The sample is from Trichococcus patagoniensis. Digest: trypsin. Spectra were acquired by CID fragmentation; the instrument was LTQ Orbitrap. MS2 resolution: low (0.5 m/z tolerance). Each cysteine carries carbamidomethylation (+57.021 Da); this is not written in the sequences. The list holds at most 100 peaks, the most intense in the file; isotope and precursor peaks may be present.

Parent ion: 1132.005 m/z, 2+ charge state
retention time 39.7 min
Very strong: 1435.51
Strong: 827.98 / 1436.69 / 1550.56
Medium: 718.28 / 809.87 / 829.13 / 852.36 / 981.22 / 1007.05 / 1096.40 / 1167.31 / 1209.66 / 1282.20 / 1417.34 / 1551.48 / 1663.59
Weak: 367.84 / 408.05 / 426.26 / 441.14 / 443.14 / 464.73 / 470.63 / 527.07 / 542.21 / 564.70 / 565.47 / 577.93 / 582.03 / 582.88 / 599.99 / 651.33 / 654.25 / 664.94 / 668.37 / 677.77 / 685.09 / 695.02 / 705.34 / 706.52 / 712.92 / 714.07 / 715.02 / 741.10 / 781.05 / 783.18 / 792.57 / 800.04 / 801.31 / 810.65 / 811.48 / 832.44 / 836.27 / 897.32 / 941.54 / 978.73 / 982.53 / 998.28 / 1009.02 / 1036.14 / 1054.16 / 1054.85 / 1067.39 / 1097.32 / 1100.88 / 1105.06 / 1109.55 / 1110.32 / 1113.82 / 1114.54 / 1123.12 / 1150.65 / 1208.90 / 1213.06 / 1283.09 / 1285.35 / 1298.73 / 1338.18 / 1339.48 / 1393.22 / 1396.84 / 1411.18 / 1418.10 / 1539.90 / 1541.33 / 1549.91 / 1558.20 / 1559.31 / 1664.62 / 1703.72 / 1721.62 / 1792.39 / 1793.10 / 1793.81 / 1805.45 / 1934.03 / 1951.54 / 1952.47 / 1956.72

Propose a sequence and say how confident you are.
* SYGYELDPELDEFYTEHR: 99%

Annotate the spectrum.
582.03	b5-H2O
582.88	b5-H2O 13C
599.99	b5
695.02	b6-H2O
705.34	y5
706.52	y5 13C
718.28	y11++
800.04	a7
827.98	b7
829.13	b7 13C
852.36	y6
897.32	a8
981.22	y7
1007.05	y16++
1096.40	y8
1097.32	y8 13C
1167.31	b10
1282.20	b11
1283.09	b11 13C
1417.34	y11-H2O
1435.51	y11
1436.69	y11 13C
1550.56	y12
1551.48	y12 13C
1663.59	y13
1664.62	y13 13C
1951.54	b16
1952.47	b16 13C

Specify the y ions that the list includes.
y5, y6, y7, y8, y11, y12, y13 and y16.